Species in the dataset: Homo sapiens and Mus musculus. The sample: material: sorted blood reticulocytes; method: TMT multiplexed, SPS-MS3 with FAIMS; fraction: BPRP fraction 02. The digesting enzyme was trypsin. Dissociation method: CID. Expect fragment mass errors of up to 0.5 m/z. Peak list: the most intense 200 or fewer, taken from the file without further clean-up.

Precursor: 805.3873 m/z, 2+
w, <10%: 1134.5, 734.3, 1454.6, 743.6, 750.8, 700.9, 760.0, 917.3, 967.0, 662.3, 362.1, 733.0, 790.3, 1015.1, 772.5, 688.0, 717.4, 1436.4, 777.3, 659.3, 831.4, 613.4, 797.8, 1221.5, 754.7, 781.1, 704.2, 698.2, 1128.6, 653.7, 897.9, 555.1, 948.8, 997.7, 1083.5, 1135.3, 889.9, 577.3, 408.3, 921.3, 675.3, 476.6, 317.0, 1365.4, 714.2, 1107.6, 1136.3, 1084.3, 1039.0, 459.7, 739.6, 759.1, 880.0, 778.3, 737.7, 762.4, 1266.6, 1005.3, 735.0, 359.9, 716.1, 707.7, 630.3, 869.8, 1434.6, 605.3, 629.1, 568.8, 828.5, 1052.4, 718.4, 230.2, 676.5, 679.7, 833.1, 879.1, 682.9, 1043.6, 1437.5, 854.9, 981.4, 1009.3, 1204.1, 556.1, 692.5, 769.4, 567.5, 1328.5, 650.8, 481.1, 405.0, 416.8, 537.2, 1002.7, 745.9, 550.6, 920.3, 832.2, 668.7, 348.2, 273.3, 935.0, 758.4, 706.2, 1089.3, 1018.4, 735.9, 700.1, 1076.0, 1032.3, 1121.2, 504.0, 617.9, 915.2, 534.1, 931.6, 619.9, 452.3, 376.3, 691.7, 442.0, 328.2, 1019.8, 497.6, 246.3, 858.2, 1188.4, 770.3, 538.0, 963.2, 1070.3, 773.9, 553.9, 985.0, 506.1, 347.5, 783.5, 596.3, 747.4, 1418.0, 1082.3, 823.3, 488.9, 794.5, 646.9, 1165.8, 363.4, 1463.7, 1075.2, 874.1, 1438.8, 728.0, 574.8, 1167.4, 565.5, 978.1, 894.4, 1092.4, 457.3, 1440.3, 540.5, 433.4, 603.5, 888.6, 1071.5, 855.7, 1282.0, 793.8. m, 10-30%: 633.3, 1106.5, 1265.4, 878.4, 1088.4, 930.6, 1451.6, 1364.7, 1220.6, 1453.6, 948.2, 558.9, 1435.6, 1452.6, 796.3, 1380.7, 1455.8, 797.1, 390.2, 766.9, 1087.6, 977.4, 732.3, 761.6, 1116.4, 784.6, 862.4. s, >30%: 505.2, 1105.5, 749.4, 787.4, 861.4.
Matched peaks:
505.2 b2
1105.5 y9
749.4 y6
861.4 b5
633.3 b3
1106.5 y9 isotope
1265.4 b8
878.4 y7
1088.4 y9-NH3
1364.7 b9
1220.6 y10
1435.6 b10
796.3 prec-H2O 2+
390.2 b1
1087.6 y9-H2O
977.4 y8
732.3 b4
862.4 b5 isotope
1134.5 b7
662.3 y5
1221.5 y10 isotope
1135.3 b7 isotope
1266.6 b8 isotope
605.3 a3
1089.3 y9-NH3 isotope
328.2 y3-NH3
506.1 b2 isotope
Top candidate: [+229.1629]-C[+57.0215]DQVESWMVAR 0.99
PTMs: a TMT 6/10/11-plex tag on the N-terminus and carbamidomethylation on C1; Formula: C65[13C]4H109N18[15N]O21S2; Share of listed intensity explained: 41%; Backbone bonds with an ion: 10 of 10; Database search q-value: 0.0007; Measured neutral mass: 1608.760 Da